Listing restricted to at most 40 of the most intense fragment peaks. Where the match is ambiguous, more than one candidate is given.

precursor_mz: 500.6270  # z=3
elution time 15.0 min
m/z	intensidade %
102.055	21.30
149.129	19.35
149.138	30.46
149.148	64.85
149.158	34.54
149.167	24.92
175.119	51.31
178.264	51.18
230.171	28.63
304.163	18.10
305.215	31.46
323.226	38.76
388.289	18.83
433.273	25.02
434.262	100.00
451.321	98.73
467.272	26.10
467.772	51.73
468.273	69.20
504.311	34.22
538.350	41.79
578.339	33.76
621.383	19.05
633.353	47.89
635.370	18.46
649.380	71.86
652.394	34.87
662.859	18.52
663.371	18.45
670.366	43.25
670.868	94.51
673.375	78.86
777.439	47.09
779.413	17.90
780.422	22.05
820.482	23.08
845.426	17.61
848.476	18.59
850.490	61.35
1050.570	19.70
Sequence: NRPPLAAGANSK[TMTpro]
Estimated probability: 0.98
Mods: a TMTpro tag on K12; Chemical formula: C58[13C]7H111N19[15N]2O19; Explained intensity: 28%; Bonds covered: 6 of 11; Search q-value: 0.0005; Protein match: Lamina-associated polypeptide 2, isoforms alpha/zeta (Tmpo, Q61033); Position in protein: 49-60; Neutral mass: 1498.859 Da
Ions assigned: 451.321 [y1], 538.350 [y2], 652.394 [y3], 578.339 [b5], 649.380 [b6], 777.439 [b8], 848.476 [b9], 635.370 [y3-NH3], 621.383 [a6], 820.482 [a9], 305.215 [whole tag]

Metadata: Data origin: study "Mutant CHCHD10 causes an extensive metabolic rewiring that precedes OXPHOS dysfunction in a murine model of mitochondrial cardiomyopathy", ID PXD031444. Material from Mus musculus was analysed. Sample conditions: material: heart. The peptides result from digestion with trypsin. Fragmentation: HCD; instrument: Orbitrap Fusion Lumos.